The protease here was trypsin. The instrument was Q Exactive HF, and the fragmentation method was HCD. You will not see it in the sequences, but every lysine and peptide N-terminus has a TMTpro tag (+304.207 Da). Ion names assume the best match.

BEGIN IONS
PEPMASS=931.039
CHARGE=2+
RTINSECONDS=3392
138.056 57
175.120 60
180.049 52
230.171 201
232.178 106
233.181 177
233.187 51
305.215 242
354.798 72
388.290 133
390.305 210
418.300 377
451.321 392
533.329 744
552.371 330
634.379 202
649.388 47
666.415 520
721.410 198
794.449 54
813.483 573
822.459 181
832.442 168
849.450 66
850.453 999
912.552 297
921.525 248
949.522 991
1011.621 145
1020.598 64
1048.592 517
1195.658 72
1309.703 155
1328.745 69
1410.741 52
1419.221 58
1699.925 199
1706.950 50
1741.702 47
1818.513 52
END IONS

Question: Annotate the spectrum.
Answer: tag ion at 305.215 | a1 at 390.305 | b1 at 418.300 | y1 at 451.321 | b2 at 533.329 | y2 at 552.371 | b3 at 634.379 | y3-NH3 at 649.388 | y3 at 666.415 | b4 at 721.410 | y4 at 813.483 | a5 at 822.459 | b5-H2O at 832.442 | b5 at 850.453 | y5 at 912.552 | a6 at 921.525 | b6 at 949.522 | y6 at 1011.621 | a7 at 1020.598 | b7 at 1048.592 | b8 at 1195.658 | b9 at 1309.703 | y9 at 1328.745 | b10 at 1410.741

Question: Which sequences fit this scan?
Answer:
* LDTSEVVFNTK 0.99

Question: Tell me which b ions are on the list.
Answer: b1, b2, b3, b4, b5, b6, b7, b8, b9 and b10.